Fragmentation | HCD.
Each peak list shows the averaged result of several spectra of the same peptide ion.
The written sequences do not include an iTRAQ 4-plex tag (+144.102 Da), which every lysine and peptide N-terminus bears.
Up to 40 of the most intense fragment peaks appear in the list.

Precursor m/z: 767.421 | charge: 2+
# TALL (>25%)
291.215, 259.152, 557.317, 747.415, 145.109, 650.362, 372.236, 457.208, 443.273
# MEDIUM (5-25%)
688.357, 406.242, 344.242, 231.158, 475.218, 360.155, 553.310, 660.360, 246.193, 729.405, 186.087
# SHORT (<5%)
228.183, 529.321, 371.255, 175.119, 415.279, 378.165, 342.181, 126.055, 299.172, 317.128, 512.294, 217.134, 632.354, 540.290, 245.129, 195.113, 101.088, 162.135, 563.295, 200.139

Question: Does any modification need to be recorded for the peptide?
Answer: No.

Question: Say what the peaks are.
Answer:
mz,ion
291.215,y_1 +K
406.242,y_2 +D
553.310,y_3 +F
650.362,y_4 +P
747.415,y_5 +P
259.152,b_1 +N
372.236,b_2 +I
443.273,b_3 +A
557.317,b_4 +N
688.357,b_5 +M
632.354,y_4-H2O
729.405,y_5-H2O
540.290,b_4-NH3
231.158,a_1
344.242,a_2
415.279,a_3
529.321,a_4
660.360,a_5
186.087,internal AN
195.113,internal PP
217.134,internal PF-CO
245.129,internal PF
299.172,internal IAN
317.128,internal ANM
342.181,internal PPF
360.155,internal PFD
457.208,internal PPFD
145.109,tag ion

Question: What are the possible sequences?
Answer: NIANMVPPFDK, 99%

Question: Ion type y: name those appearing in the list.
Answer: y1, y2, y3, y4 and y5.

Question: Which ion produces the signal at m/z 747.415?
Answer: The ion y_5 accounts for m/z 747.415: the last 5 residues (PPFDK), charge 1+.